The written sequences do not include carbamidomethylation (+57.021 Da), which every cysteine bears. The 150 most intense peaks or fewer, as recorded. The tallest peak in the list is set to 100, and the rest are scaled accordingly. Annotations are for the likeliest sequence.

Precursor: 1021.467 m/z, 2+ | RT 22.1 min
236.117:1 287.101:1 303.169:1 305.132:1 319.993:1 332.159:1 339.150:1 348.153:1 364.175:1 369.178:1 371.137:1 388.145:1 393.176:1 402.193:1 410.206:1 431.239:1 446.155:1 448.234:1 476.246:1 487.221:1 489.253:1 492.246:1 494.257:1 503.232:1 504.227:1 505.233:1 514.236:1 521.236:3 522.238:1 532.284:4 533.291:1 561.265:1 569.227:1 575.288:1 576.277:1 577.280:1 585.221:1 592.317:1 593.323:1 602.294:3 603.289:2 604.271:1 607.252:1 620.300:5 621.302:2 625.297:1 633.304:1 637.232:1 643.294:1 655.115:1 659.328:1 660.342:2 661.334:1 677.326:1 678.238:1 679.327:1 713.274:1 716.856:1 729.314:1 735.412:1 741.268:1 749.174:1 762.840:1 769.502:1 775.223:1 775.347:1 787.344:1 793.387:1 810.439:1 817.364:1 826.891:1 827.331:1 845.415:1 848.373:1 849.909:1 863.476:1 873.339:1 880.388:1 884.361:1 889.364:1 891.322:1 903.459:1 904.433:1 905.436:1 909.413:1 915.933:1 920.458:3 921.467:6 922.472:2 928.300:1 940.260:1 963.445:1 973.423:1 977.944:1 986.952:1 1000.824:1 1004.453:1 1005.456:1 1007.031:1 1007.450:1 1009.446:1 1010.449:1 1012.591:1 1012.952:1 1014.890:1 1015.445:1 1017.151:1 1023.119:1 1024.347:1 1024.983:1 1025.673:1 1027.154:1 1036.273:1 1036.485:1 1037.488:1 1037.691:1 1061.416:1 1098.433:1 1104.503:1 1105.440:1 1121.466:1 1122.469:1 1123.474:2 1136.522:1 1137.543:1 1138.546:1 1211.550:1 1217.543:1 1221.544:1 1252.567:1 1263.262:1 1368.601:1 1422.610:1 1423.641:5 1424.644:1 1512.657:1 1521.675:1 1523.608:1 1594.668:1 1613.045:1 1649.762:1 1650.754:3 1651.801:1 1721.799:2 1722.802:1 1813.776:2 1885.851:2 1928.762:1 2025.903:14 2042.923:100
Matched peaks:
393.18 b4
431.24 y3
503.23 b5-18
521.24 b5
522.24 b5 13C
532.28 y4
533.29 y4 13C
602.29 b6-18
603.29 b6-17
620.30 b6
621.30 b6 13C
660.34 y5
677.33 b7
889.36 b9-17
920.46 y7
1007.45 b10
1012.95 prec-17^2+
1105.44 b11-17
1136.52 y9
1422.61 y12
1521.68 y13
1594.67 b15-17
1649.76 y14
Possible sequences:
#1 ASYAQVGNDTDPYQTQQR (confidence 0.90)
Molecular formula: C85H128N26O33 | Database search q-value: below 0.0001 | Protein match: SusC-like TonB-dependent receptor (Fjoh_2043, A5FI95) | Position in protein: 655-672 | Species: Flavobacterium johnsoniae | Observed mass: 2040.919 Da | Order not shown by the fragments: A1-A4, N8-D9, P12-Y13, Q16-R18

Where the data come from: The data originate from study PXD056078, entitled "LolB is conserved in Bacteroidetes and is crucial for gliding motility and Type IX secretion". Origin (species): Flavobacterium johnsoniae. Proteins were proteolysed with trypsin. Note that the instrument was timsTOF Pro.